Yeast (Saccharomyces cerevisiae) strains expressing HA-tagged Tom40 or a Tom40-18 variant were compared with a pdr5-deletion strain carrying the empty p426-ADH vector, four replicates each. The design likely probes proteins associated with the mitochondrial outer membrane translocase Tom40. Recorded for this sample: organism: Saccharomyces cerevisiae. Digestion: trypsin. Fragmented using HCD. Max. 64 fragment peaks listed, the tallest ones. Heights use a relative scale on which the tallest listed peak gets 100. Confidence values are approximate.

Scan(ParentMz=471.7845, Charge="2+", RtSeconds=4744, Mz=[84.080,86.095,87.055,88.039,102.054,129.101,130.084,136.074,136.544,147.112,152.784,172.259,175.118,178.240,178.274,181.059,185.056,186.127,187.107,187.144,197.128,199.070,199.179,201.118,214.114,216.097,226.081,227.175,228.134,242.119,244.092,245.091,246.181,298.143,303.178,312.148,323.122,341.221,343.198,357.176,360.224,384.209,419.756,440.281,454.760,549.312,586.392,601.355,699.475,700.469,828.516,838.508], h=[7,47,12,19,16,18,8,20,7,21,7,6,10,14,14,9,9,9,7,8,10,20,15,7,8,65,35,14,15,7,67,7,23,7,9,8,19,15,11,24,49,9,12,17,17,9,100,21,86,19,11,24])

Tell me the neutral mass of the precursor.
941.554 Da, from (m/z − 1.00728) × 2.

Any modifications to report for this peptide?
No reportable modification.

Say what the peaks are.
147.112 is y1, 246.181 is y2, 360.224 is y3, 586.392 is y5, 699.475 is y6, 828.516 is y7, 244.092 is b2, 357.176 is b3, 129.101 is y1-H2O, 130.084 is y1-NH3, 343.198 is y3-NH3, 226.081 is b2-H2O, 87.055 is a1, 216.097 is a2, 199.179 is int(LL-CO), 227.175 is int(LL), 228.134 is int(IN), 84.080 is immonium K-NH3, 86.095 is immonium L/I, 102.054 is immonium E

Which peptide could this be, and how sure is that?
NELLINVK
Probability: 0.90
Other candidates: NEILINVK, probability 0.05

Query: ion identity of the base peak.
m/z 586.392 is due to y5, that is, the last 5 residues (LINVK), charge 1+.

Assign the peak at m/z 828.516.
For m/z 828.516, the assignment is y7: the last 7 residues (ELLINVK), charge 1+.

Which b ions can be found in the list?
b2 and b3.